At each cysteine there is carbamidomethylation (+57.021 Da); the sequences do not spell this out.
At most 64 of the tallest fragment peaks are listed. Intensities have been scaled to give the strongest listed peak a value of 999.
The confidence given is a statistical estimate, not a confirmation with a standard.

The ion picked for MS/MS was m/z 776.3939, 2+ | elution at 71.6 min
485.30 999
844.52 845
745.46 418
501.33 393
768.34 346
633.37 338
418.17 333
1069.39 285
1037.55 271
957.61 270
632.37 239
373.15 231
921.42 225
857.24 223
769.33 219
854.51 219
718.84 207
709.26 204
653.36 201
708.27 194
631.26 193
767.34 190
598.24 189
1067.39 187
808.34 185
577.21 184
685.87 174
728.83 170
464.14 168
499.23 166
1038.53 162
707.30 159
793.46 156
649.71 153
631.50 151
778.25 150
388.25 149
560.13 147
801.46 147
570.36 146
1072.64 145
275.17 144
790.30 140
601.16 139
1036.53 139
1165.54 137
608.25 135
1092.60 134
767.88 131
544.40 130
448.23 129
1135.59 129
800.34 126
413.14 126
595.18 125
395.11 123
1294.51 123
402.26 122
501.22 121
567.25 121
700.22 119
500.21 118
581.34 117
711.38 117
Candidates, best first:
#1 MDM(+15.99)SNIVLMLIQK - 70%
#2 M(+15.99)DMSNIVLMLIQK - 25%
Localization is not certain.
Observed mass: 1550.773 Da
Peaks accounted for under the best match:
485.30 999 "n/a"
844.52 845 "y_7"
745.46 418 "y_6"
501.33 393 "y_4"
768.34 346 "n/a"
633.37 338 "n/a"
418.17 333 "n/a"
1069.39 285 "n/a"
1037.55 271 "n/a"
957.61 270 "y_8"
632.37 239 "y_5"
373.15 231 "n/a"
921.42 225 "n/a"
857.24 223 "n/a"
769.33 219 "n/a"
854.51 219 "n/a"
718.84 207 "n/a"
709.26 204 "n/a"
653.36 201 "y_11++"
708.27 194 "b_6"
631.26 193 "n/a"
767.34 190 "n/a"
598.24 189 "n/a"
1067.39 187 "n/a"
808.34 185 "n/a"
577.21 184 "n/a"
685.87 174 "n/a"
728.83 170 "n/a"
464.14 168 "internal DM(+15.99)SN"
499.23 166 "n/a"
1038.53 162 "n/a"
707.30 159 "n/a"
793.46 156 "n/a"
649.71 153 "n/a"
631.50 151 "n/a"
778.25 150 "n/a"
388.25 149 "y_3"
560.13 147 "n/a"
801.46 147 "n/a"
570.36 146 "n/a"
1072.64 145 "n/a"
275.17 144 "y_2"
790.30 140 "b_7-NH3"
601.16 139 "n/a"
1036.53 139 "n/a"
1165.54 137 "n/a"
608.25 135 "n/a"
1092.60 134 "n/a"
767.88 131 "precursor-NH3++"
544.40 130 "n/a"
448.23 129 "n/a"
1135.59 129 "n/a"
800.34 126 "n/a"
413.14 126 "n/a"
595.18 125 "b_5"
395.11 123 "n/a"
1294.51 123 "n/a"
402.26 122 "n/a"
501.22 121 "n/a"
567.25 121 "n/a"
700.22 119 "n/a"
500.21 118 "n/a"
581.34 117 "n/a"
711.38 117 "n/a"

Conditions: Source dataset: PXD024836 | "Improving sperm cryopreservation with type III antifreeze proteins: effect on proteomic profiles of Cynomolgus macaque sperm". Sample conditions: organism: Macaca fascicularis; material: sperm. Protease for the digest: trypsin. Instrument = timsTOF Pro.